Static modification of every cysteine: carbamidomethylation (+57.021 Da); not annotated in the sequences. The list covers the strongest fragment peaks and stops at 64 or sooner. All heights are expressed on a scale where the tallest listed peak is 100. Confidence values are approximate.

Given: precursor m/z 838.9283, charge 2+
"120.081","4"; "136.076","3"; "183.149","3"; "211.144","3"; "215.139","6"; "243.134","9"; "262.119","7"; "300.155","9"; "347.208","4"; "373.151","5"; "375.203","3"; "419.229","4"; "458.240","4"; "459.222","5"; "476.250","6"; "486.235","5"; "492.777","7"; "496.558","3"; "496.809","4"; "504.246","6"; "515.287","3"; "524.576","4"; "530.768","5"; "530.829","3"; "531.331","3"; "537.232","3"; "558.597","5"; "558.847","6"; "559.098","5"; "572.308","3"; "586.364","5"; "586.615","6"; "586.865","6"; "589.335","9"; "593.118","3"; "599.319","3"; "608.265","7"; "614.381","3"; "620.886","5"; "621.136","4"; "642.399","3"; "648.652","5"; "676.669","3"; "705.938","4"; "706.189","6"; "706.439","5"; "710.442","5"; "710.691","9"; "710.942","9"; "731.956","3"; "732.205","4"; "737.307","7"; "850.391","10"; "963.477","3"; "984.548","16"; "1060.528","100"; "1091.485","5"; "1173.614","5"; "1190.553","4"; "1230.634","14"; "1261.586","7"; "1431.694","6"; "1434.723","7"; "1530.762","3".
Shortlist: {"LEGFGLPILEAMACR": 0.99}
Elemental formula: C74H121N19O21S2
Calculated monoisotopic mass: 1675.8426 Da
Error: -0.3 ppm
Explained intensity: 52%
Protein: Sll5048 protein (sll5048, Q6ZET2)
Residues: 264-278
Protein's organism: Synechocystis sp.
Measured neutral mass: 1675.842 Da
Fragment annotation:
"120.081","4" <immonium F>; "136.076","3" <?>; "183.149","3" <internal-LP-CO>; "211.144","3" <internal-LP>; "215.139","6" <a2>; "243.134","9" <b2>; "262.119","7" <internal-GFG>; "300.155","9" <b3>; "347.208","4" <?>; "373.151","5" <?>; "375.203","3" <internal-GFGL>; "419.229","4" <?>; "458.240","4" <?>; "459.222","5" <?>; "476.250","6" <a5>; "486.235","5" <b5-H2O>; "492.777","7" <?>; "496.558","3" <?>; "496.809","4" <?>; "504.246","6" <b5>; "515.287","3" <?>; "524.576","4" <?>; "530.768","5" <y9++>; "530.829","3" <?>; "531.331","3" <?>; "537.232","3" <y4>; "558.597","5" <?>; "558.847","6" <?>; "559.098","5" <?>; "572.308","3" <?>; "586.364","5" <?>; "586.615","6" <?>; "586.865","6" <?>; "589.335","9" <?>; "593.118","3" <?>; "599.319","3" <b6-H2O>; "608.265","7" <y5>; "614.381","3" <?>; "620.886","5" <?>; "621.136","4" <?>; "642.399","3" <?>; "648.652","5" <?>; "676.669","3" <?>; "705.938","4" <?>; "706.189","6" <?>; "706.439","5" <?>; "710.442","5" <?>; "710.691","9" <?>; "710.942","9" <?>; "731.956","3" <?>; "732.205","4" <?>; "737.307","7" <y6>; "850.391","10" <y7>; "963.477","3" <y8>; "984.548","16" <?>; "1060.528","100" <y9>; "1091.485","5" <?>; "1173.614","5" <y10>; "1190.553","4" <?>; "1230.634","14" <y11>; "1261.586","7" <?>; "1431.694","6" <?>; "1434.723","7" <y13>; "1530.762","3" <?>.

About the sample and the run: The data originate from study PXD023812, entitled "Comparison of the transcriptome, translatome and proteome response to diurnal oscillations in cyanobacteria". Species of origin: Synechocystis sp. PCC 6803 substr. GT-I. The sample: strain: PCC 6803 substrain GT-I; material: cells; medium: BG-11; setting: turbidostat photobioreactor, artificial day-night light regime, 7% CO2. The enzyme used for digestion was trypsin. Fragmentation: HCD; instrument: Q Exactive HF.